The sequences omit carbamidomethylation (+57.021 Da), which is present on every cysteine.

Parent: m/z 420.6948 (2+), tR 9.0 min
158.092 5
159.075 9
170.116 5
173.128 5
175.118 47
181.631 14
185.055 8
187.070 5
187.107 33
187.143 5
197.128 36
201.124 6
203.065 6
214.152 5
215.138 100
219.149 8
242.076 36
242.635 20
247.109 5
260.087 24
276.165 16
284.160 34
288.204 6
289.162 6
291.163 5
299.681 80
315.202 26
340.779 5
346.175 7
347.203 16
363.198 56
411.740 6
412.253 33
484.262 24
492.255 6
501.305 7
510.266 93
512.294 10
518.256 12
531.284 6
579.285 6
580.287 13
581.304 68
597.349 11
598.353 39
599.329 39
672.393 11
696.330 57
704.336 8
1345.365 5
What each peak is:
175.118 y1
276.165 y2
363.198 y3
510.266 y4
581.304 y5
696.330 y6
260.087 b3
158.092 y1-NH3
346.175 y3-NH3
492.255 y4-H2O
242.076 b3-H2O
Leading candidate: GSDAFSTR
Confidence in the match: 99%
Chemical formula: C34H53N11O14
Calculated monoisotopic mass: 839.3773 Da
Error: -2.7 ppm
Intensity explained: 38%
Bond coverage: 6 of 7
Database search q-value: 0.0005
Taxon: Saccharomyces cerevisiae
Residues whose order the peaks leave open: G1-S2

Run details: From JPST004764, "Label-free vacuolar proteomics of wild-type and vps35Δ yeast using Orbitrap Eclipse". Origin (species): Saccharomyces cerevisiae. Sample conditions: strain: BY4741; material: isolated vacuoles; genotype: vps35 deletion; time: stationary phase. Digestion: trypsin. Fragment spectra were generated by HCD and measured on Orbitrap Eclipse.